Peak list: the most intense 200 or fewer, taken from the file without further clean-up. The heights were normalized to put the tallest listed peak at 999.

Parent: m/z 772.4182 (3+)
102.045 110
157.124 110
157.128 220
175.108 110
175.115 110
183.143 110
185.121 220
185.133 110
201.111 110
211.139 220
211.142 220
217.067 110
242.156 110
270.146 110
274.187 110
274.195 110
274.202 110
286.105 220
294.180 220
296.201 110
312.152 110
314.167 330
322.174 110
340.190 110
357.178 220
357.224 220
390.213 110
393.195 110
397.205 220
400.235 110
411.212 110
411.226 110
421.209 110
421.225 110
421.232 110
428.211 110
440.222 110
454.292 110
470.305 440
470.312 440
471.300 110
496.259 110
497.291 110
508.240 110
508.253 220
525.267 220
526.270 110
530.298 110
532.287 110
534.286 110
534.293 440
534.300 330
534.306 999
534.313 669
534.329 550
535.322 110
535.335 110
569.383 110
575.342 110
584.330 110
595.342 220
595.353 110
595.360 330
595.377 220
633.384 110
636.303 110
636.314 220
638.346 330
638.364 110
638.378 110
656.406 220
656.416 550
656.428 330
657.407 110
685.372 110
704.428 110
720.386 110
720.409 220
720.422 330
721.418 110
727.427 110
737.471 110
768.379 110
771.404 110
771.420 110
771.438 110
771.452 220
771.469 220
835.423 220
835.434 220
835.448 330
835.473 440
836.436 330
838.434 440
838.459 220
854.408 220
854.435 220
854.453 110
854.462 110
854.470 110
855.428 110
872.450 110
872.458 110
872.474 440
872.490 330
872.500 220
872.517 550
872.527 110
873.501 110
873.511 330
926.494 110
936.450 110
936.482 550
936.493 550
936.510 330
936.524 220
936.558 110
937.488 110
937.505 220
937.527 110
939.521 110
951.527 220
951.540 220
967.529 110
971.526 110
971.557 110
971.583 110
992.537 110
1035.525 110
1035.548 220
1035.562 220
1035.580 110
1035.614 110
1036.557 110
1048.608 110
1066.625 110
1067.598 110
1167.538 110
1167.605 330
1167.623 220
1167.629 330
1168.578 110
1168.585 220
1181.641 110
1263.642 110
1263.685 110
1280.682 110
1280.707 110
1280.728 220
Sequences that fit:
* LAEPLADQLTDIVTDSVLM[+15.9949]VR, 99%
Precursor mass error: +10.3 ppm | Matched intensity: 22% | Protein: Uncharacterized protein (CHLRE_09g397200v5, A0A2K3DD34) | Location: 175-195 | Precursor neutral mass: 2314.233 Da | Order not shown by the fragments: L1-E3, L5-A6, D7-Q8, V20-R21
Matched peaks: y4 (534.306), y8 (936.482), y4-CH4SO (470.312), b8 (838.434), b3 (314.167), y8-CH4SO (872.490), b11 (1167.605), y3-CH4SO (357.224), b6 (595.342), y6-CH4SO (656.406), y6 (720.409), y7 (835.434), b9 (951.527), y9 (1035.548), y2 (274.187), b4 (411.226), y3 (421.225), y5 (633.384), y6-CH4SO isotope (657.407), y6 isotope (721.418), y7-CH4SO (771.438), y9-CH4SO (971.557), y18-H2O(2+) (992.537), y11 (1263.642), b12 (1280.682)

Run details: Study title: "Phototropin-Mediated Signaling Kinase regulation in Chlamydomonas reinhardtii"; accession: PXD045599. This one is from Chlamydomonas reinhardtii. The proteins had been digested by trypsin. Spectra from TripleTOF 5600.